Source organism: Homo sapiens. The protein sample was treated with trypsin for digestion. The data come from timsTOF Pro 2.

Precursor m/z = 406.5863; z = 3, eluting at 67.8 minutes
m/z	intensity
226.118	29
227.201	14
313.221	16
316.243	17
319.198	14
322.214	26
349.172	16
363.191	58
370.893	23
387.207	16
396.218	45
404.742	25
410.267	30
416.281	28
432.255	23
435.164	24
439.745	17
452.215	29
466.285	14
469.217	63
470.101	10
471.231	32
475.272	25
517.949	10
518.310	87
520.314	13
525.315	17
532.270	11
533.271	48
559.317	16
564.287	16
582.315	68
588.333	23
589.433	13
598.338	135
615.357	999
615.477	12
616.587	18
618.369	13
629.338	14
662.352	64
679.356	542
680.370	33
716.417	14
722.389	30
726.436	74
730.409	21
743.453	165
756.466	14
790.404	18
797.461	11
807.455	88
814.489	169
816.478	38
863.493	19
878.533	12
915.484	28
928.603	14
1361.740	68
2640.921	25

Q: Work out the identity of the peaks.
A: 313.221 [int(IAK)] | 439.745 [y7++] | 469.217 [y3] | 582.315 [y4] | 615.357 [y5-CH4SO] | 679.356 [y5] | 743.453 [y6-CH4SO] | 807.455 [y6] | 814.489 [y7-CH4SO] | 878.533 [b8-H2O]

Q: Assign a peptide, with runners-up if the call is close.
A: ILIAKPIM[+15.9949]FR 99%

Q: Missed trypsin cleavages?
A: Zero.